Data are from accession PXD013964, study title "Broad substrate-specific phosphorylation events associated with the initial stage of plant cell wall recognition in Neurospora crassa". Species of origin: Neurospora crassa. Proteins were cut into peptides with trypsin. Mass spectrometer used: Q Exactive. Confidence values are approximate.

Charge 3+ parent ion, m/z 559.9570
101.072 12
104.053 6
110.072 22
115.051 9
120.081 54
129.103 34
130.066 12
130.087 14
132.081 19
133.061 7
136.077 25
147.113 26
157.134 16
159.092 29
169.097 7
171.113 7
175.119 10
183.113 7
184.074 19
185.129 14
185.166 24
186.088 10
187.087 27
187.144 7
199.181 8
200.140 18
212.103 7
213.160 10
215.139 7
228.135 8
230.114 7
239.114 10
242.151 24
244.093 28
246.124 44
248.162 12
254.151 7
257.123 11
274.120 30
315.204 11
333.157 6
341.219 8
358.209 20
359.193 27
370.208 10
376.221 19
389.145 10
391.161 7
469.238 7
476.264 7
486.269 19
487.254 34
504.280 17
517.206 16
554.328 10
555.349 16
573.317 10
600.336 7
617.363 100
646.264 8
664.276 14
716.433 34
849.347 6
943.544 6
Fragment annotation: 147.113: y(1); 248.162: y(2); 376.221: y(3); 504.280: y(4); 617.363: y(5); 716.433: y(6); 274.120: b(2); 389.145: b(3); 517.206: b(4); 664.276: b(5); 849.347: b(7); 129.103: y(1)-H2O; 130.087: y(1)-NH3; 358.209: y(3)-H2O; 359.193: y(3)-NH3; 486.269: y(4)-H2O; 487.254: y(4)-NH3; 600.336: y(5)-NH3; 646.264: b(5)-H2O; 246.124: a(2); 185.166: internal-LV-CO; 186.088: internal-AN; 200.140: internal-NL-CO; 212.103: internal-QT-H2O; 213.160: internal-LV; 228.135: internal-NL; 230.114: internal-QT; 242.151: internal-LQ; 244.093: internal-DQ; 257.123: internal-QQ; 333.157: internal-FAN; 341.219: internal-VLQ; 370.208: internal-LQQ; 391.161: internal-DQF; 101.072: immonium Q; 120.081: immonium F; 159.092: immonium W
Candidates:
  SWDQFANLVLQQTK - confident, 99%
Elemental formula: C76H116N20O23
Error: -1.8 ppm
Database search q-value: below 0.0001
Source protein: U6 snRNA-associated Sm-like protein LSm1 (LSM1, Q1K562)
Stretches of unproven order: S1-W2, A6-N7